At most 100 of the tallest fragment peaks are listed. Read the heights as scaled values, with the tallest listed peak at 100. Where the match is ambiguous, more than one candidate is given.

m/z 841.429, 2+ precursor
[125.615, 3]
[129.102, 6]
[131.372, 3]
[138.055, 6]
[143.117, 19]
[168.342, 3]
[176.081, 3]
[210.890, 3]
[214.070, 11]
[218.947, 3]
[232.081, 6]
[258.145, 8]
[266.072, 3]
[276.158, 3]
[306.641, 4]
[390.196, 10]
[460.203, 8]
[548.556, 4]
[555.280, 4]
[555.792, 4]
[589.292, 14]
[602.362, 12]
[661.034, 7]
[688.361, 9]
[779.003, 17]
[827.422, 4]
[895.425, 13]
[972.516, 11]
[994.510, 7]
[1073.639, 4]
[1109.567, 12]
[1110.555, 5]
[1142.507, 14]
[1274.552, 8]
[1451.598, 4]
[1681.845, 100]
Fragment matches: 1681.845 (parent); 143.117 (a1); 589.292 (y5); 895.425 (b8); 1109.567 (y10); 972.516 (y9); 390.196 (y3); 688.361 (y6); 258.145 (b2); 460.203 (b4); 129.102 (y1-H2O); 276.158 (y2)
Possible identities:
  [Carbamidomethyl]-LSSDLHNAVVAQNEK	toss-up
  LSSD[Carbamidomethyl]LHNAVVAQNEK	long shot
The site of the modification is ambiguous.

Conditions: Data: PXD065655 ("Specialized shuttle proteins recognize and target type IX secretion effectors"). Sample organism: Flavobacterium johnsoniae. Experimental condition: strain: CJ1827 (streptomycin-resistant derivative of ATCC 17061); material: cell lysate; medium: Casitone Yeast Extract (CYE); extract: anti-GFP co-immunoprecipitation after DSSO cross-linking. The protease used was trypsin. Measured on Q Exactive Plus. Charge deconvolution was applied to those fragments whose charge was readable.